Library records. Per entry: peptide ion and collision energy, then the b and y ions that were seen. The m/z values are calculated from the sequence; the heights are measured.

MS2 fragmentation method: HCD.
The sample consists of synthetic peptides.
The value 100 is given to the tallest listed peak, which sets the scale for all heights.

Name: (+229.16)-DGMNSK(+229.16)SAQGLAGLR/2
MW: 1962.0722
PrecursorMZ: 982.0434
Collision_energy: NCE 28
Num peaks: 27
175.119 32 y1
288.203 3 y2
345.197 21 b1
402.219 8 b2
416.262 4 y4
533.259 6 b3
586.367 9 y6
647.302 8 b4
658.896 4 y11^2
689.363 5 b9^2
714.426 6 y7
715.917 7 y12^2
717.874 7 b10^2
774.416 8 b11^2
785.463 8 y8
809.948 100 y14^2
838.446 11 b13^2
872.495 10 y9
894.988 9 b14^2
1091.592 6 b6
1178.624 6 b7
1229.753 4 y10
1316.785 6 y11
1377.720 5 b9
1430.828 7 y12
1618.862 13 b12
1788.968 11 b14

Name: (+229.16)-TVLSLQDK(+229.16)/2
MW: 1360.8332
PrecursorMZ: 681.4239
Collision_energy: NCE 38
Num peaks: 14
331.218 62 b1
376.276 100 y1
430.286 61 b2
491.303 21 y2
543.370 42 b3
619.361 26 y3
630.402 36 b4
732.445 16 y4
743.486 14 b5
819.477 32 y5
871.545 10 b6
932.561 21 y6
986.572 23 b7
1031.630 12 y7

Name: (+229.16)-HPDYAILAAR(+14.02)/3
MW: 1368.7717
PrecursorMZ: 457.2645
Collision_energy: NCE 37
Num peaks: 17
184.118 3 b1^2
189.135 24 y1
232.645 1 b2^2
260.172 6 y2
290.158 100 b3^2
331.209 31 y3
367.229 75 b1
371.690 24 b4^2
407.208 10 b5^2
444.293 52 y4
557.377 23 y5
579.309 28 b3
628.414 13 y6
742.372 8 b4
791.477 6 y7
813.409 9 b5
906.504 3 y8

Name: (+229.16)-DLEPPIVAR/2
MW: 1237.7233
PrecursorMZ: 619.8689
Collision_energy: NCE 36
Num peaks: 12
175.119 32 y1
246.156 4 y2
345.197 29 b1
458.281 20 b2
555.361 6 y5
587.324 100 b3
652.414 98 y6
684.377 22 b4
781.457 9 y7
894.541 55 y8
993.582 8 b7
1064.619 6 b8

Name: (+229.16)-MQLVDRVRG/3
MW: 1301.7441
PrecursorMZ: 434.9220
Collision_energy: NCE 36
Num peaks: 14
232.140 4 y2
244.159 32 y4^2
331.209 14 y3
361.211 43 b1
407.748 4 y7^2
471.778 11 y8^2
486.779 5 b6^2
487.310 11 y4
489.269 100 b2
536.313 2 b7^2
602.353 46 b3
701.422 6 b4
814.489 2 y7
816.449 13 b5

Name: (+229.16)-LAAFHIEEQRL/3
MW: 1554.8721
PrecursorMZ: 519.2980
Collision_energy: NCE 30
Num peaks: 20
288.203 2 y2
343.254 2 b1
385.232 98 b5^2
394.219 4 y6^2
414.291 5 b2
416.262 14 y3
441.774 17 b6^2
462.749 23 y7^2
485.328 32 b3
506.295 15 b7^2
536.283 2 y8^2
545.304 16 y4
570.816 12 b8^2
607.320 2 y10^2
632.397 100 b4
634.845 1 b9^2
674.347 79 y5
769.456 11 b5
787.431 59 y6
924.490 4 y7

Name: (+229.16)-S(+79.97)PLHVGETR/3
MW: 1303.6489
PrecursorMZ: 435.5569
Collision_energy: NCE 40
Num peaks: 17
175.119 45 y1
276.167 81 y2
349.683 21 y6^2
372.686 14 b4^2
397.169 57 b1
405.209 4 y3
406.225 1 y7^2
422.220 1 b5^2
450.731 3 b6^2
454.751 3 y8^2
462.231 100 y4
494.221 3 b2
561.299 95 y5
607.305 52 b3
698.358 22 y6
744.364 3 b4
811.442 3 y7

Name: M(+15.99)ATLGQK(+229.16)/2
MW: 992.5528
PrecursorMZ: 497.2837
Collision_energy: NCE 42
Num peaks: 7
219.080 88 b2
320.127 20 b3
376.276 68 y1
504.334 22 y2
561.356 100 y3
674.440 33 y4
775.488 18 y5

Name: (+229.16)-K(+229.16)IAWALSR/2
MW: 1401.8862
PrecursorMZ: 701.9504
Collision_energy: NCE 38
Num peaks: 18
175.119 100 y1
262.151 8 y2
375.235 5 y3
446.272 6 y4
479.318 32 b4^2
514.836 55 b5^2
571.379 30 b6^2
587.428 28 b1
614.895 13 b7^2
632.352 6 y5
700.512 10 b2
703.389 9 y6
771.549 14 b3
816.473 11 y7
957.629 10 b4
1028.666 13 b5
1141.750 5 b6
1228.782 15 b7

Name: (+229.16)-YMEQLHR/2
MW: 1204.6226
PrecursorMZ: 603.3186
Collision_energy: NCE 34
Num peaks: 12
175.119 100 y1
312.178 11 y2
393.234 17 b1
516.263 11 b6^2
524.274 15 b2
553.320 21 y4
653.317 27 b3
682.363 13 y5
781.375 52 b4
813.404 31 y6
894.459 62 b5
1031.518 33 b6